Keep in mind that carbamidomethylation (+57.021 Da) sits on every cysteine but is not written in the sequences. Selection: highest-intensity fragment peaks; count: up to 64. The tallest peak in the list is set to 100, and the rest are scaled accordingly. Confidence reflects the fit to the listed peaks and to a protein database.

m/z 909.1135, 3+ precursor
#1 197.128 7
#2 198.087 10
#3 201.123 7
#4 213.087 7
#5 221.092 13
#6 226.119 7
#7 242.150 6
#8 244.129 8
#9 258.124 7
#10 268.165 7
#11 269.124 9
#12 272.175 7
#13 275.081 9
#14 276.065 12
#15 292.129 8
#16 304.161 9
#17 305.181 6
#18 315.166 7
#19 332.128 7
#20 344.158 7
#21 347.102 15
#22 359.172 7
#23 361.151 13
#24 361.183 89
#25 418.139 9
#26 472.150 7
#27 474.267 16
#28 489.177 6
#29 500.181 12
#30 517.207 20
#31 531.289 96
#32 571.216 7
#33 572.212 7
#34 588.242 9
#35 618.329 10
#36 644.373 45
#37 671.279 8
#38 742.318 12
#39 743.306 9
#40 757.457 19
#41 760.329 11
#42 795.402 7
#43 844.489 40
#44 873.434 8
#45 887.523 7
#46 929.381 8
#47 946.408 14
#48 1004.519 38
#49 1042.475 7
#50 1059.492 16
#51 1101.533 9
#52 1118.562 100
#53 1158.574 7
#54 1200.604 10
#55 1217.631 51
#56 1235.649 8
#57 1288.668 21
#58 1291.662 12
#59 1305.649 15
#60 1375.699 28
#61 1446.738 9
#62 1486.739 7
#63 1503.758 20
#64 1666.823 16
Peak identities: 304.16: y2 +ER; 361.18: y3 +G; 474.27: y4 +I; 531.29: y5 +G; 644.37: y6 +L; 757.46: y7 +L; 844.49: y8 +S; 1004.52: y9 +C; 1118.56: y10 +N; 1217.63: y11 +V; 1288.67: y12 +A; 1375.70: y13 +S; 1446.74: y14 +A; 1503.76: y15 +G; 1666.82: y16 +Y; 517.21: b5; 588.24: b6 +A; 760.33: b8 +TA; 946.41: b9 +W; 1059.49: b10 +L; 344.16: y3-NH3; 1101.53: y10-NH3; 1200.60: y11-NH3; 1486.74: y15-NH3; 500.18: b5-NH3; 571.22: b6-NH3; 671.28: b7-H2O; 742.32: b8-H2O; 743.31: b8-NH3; 929.38: b9-NH3; 1042.48: b10-NH3; 201.12: int. SL; 221.09: int. YG; 226.12: int. AAT-H2O; 244.13: int. AAT; 258.12: int. AW; 275.08: int. NC; 276.07: int. CN(deam); 292.13: int. YGA; 315.17: int. AATA; 347.10: int. CN(deam)A; 359.17: int. TAW; 361.15: int. CSL; 418.14: int. CN(deam)AA
Top hit: AVCN(deam)AATAWLYGASAVNCSLLGIGER (40%); or something unlisted (60%)
Measured neutral mass: 2724.319 Da

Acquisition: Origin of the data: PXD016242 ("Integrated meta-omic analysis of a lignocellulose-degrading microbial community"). Sample conditions: organism: SEM1b microbial consortium (Ruminiclostridium thermocellum, Coprothermobacter proteolyticus, Methanothermobacter thermautotrophicus and others); material: cells from culture; medium: spruce cellulose medium; time: 23 h. Enzymatic digestion was performed using trypsin. Note that the data were acquired on Q Exactive with HCD fragmentation.